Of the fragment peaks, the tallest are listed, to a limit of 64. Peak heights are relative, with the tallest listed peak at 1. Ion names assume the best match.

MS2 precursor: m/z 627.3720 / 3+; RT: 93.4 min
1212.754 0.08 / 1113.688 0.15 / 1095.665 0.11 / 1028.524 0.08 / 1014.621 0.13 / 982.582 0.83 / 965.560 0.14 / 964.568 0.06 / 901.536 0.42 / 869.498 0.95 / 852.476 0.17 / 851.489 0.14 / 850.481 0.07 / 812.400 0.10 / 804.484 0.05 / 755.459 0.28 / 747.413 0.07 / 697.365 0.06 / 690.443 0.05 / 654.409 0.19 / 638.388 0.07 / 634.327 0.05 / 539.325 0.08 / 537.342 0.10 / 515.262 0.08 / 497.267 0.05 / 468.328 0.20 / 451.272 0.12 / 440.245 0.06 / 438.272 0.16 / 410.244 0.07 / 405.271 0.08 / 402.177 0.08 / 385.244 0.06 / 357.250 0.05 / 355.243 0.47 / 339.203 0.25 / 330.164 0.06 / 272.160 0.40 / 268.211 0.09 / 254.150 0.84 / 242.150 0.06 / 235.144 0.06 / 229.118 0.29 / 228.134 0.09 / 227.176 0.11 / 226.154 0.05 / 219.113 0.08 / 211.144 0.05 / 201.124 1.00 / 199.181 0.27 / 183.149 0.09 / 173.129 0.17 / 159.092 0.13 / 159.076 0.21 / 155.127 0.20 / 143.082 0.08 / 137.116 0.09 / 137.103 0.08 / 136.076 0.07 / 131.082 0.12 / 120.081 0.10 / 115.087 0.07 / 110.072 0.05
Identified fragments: 155.127: y1 +K[Label:13C(6)15N(2)] | 268.211: y2 +L | 405.271: y3 +H | 690.443: y6 +TAL | 804.484: y7 +N | 901.536: y8 +P | 451.272: y8 2+ | 1014.621: y9 +L | 1113.688: y10 +V | 1212.754: y11 +V | 229.118: b2 +DI | 330.164: b3 +T | 137.116: y1-H2O | 201.124: a2 | 339.203: int PLQ | 438.272: int PLQV | 537.342: int PLQVV | 634.327: int PNTALH | 110.072: imm. H
Assignment: DITPLQVVLPNTALHLK[Label:13C(6)15N(2)] (0.90)
Formula: C80[13C]6H146N20[15N]2O24
Monoisotopic mass: 1879.1022 Da
Explained intensity: 31%
Source protein: Major vault protein (MVP, Q14764)
Order not fixed by the main ion series: D1-I2, P4-Q6, T12-L14

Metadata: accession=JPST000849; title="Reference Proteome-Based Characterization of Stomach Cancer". The sample material stems from Homo sapiens. Gastric cancer cell lysates mixed with a heavy SILAC-labelled reference proteome, digested, peptides fractionated, and fractions analysed by LC-MS/MS on a Q Exactive. Conditions of this sample: strain: SNU-1; material: cells; health: stomach cancer; fraction: fraction 7. Digest: trypsin. The peptide ions were fragmented by HCD; the mass spectrometer was Q Exactive.